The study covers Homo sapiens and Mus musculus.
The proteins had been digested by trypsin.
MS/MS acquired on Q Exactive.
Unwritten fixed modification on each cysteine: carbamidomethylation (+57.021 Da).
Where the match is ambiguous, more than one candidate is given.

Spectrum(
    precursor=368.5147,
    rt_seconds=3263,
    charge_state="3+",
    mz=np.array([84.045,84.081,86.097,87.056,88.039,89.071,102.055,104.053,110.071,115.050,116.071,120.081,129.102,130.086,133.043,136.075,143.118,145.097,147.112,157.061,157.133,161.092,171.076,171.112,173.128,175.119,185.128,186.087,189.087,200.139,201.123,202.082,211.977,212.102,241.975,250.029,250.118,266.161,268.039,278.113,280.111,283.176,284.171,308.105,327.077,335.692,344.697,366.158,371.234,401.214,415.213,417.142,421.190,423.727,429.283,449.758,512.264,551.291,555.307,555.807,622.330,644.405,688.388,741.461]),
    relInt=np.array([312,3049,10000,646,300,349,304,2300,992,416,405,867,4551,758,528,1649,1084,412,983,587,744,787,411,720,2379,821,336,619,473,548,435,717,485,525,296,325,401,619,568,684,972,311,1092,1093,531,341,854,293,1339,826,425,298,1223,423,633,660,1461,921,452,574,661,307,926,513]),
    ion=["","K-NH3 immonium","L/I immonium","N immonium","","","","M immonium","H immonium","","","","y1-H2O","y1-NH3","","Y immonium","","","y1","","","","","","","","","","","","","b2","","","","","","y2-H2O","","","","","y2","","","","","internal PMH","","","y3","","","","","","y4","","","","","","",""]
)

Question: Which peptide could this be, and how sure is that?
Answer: SNYNLPMHK
Certainty: firm
Competing matches: n/a

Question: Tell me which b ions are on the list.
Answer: b2.

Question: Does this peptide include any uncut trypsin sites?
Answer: The peptide contains none.